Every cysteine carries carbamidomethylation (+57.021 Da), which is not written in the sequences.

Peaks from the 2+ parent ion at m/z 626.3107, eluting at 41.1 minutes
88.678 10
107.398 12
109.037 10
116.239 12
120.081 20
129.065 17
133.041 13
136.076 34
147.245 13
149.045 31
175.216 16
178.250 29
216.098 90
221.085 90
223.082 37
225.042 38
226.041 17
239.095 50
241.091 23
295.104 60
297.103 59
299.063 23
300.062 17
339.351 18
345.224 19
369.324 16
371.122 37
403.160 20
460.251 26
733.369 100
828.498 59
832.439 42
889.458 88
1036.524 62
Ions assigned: y3 = 345.224 | y4 = 460.251 | y6 = 733.369 | y7 = 832.439 | y8 = 889.458 | y9 = 1036.524 | b2 = 216.098 | b4-NH3 = 403.160 | F immonium = 120.081
Rank 1: TNFGVCLDLGR
Reliability: confident
Also possible: none in contention
Mods: only the fixed ones | Chemical formula: C53H86N16O17S | Theoretical neutral mass: 1250.6078 Da | Error: -0.7 ppm | Bonds covered: 6 of 10 | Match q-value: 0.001 | Taxon: Bos taurus | Measured neutral mass: 1250.607 Da

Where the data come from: The sample was digested using trypsin. The technique used to fragment the peptides was HCD.